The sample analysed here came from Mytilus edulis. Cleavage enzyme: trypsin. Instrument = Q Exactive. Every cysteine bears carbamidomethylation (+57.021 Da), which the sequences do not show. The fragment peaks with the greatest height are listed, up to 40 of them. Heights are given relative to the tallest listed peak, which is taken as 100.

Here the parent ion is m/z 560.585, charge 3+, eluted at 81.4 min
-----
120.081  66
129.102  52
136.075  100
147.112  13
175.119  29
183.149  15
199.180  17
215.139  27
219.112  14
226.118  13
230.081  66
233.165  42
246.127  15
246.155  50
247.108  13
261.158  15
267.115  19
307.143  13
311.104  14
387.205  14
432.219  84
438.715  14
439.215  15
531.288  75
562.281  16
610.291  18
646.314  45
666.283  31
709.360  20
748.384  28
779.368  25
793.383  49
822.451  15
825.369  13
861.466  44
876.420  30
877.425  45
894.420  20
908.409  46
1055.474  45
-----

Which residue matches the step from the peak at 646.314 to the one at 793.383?
The match is phenylalanine (F): gap 147.069, residue mass 147.068.

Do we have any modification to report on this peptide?
Yes, the peptide bears oxidation on M2.

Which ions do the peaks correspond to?
120.081 [immonium F], 136.075 [immonium Y], 175.119 [y_1], 246.155 [y_2], 247.108 [b_2-CH4SO], 311.104 [b_2], 432.219 [y_4], 531.288 [y_5], 646.314 [y_6], 793.383 [y_7], 908.409 [y_8], 1055.474 [y_9]

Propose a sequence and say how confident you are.
YM[Oxidation]ADKFDFDVGEAR
Chance of being right: 0.99

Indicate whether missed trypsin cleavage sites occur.
The sequence shows 1: after K5.

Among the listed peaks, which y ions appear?
y1, y2, y4, y5, y6, y7, y8 and y9.

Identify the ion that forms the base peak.
At m/z 136.075: immonium Y, corresponding to the immonium ion of tyrosine.